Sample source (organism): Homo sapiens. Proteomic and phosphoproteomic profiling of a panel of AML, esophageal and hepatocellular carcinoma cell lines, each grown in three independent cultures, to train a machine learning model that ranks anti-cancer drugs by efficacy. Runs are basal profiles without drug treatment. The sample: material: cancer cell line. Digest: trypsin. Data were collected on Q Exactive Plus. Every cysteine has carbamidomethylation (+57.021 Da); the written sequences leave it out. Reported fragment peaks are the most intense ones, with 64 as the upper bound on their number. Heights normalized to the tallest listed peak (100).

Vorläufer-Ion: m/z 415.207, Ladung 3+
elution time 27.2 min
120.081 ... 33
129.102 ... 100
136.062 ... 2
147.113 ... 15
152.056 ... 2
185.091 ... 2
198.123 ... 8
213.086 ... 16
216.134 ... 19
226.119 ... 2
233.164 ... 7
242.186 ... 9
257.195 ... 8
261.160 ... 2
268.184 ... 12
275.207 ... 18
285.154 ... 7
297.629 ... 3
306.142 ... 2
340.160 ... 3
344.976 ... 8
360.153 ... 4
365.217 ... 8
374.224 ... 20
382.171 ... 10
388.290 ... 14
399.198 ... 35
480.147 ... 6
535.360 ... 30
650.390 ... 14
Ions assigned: 147.113 y1; 275.207 y2; 388.290 y3; 535.360 y4; 268.184 y4^2; 650.390 y5; 374.224 y6^2; 216.134 b2; 129.102 y1-H2O; 257.195 y2-H2O; 365.217 y6-H2O^2; 198.123 b2-H2O; 285.154 b3-H3PO4; 399.198 b4-H3PO4; 480.147 b4-NH3; 306.142 b6-H3PO4^2; 185.091 int PD-CO; 213.086 int PD; 233.164 int FL-CO; 242.186 int LK; 261.160 int FL; 360.153 int PDF; 120.081 imm F
Top candidate: SKS(ph)NPDFLKK
Posterior probability: 0.70
Close rivals: S(ph)KSNPDFLKK - 0.30
The doubt is over which residue is modified.
Organism: Homo sapiens; Observed mass: 1242.599 Da